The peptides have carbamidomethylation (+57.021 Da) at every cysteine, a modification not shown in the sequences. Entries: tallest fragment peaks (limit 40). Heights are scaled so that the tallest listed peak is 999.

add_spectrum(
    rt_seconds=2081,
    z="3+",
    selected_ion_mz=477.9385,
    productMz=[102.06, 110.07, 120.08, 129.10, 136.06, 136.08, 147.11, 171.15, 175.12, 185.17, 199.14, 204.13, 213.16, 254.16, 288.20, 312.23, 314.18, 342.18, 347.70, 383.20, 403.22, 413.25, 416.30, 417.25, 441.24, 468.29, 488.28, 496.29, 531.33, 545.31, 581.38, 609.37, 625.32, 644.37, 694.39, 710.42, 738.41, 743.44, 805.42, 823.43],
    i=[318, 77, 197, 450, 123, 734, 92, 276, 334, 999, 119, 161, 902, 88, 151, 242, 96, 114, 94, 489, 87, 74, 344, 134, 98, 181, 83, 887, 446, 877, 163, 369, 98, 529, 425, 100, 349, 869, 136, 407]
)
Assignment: RPELIEYDKLR
ID confidence: confident, 99%
Other possibilities: none in contention
Mass error: +3.8 ppm
Share of listed intensity explained: 48%
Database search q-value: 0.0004
Organism: Homo sapiens
Neutral mass: 1430.794 Da
Residues whose order the peaks leave open: R1-P2
Fragment ions:
- 175.12: y1 +R
- 288.20: y2 +L
- 416.30: y3 +K
- 531.33: y4 +D
- 694.39: y5 +Y
- 347.70: y5^2+
- 823.43: y6 +E
- 254.16: b2 +RP
- 383.20: b3 +E
- 496.29: b4 +L
- 609.37: b5 +I
- 738.41: b6 +E
- 805.42: y6-H2O
- 403.22: y6-H2O^2+
- 468.29: a4
- 581.38: a5
- 710.42: a6
- 102.06: E immonium
- 136.08: Y immonium

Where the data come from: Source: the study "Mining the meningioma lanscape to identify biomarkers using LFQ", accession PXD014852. The sample was prepared from Homo sapiens. Label-free global proteomics of surgically resected meningioma tissue and non-tumor controls (dura and arachnoid mater) from individual patients, analysed by WHO grade and radiological parameters to find prognostic markers. This deposit contains a single run from a meningioma tissue sample. Conditions of this sample: material: brain tumor tissue; clinical group: meningioma. Protein digestion was performed with trypsin. The peptide ions were fragmented by HCD; the mass spectrometer was Q Exactive.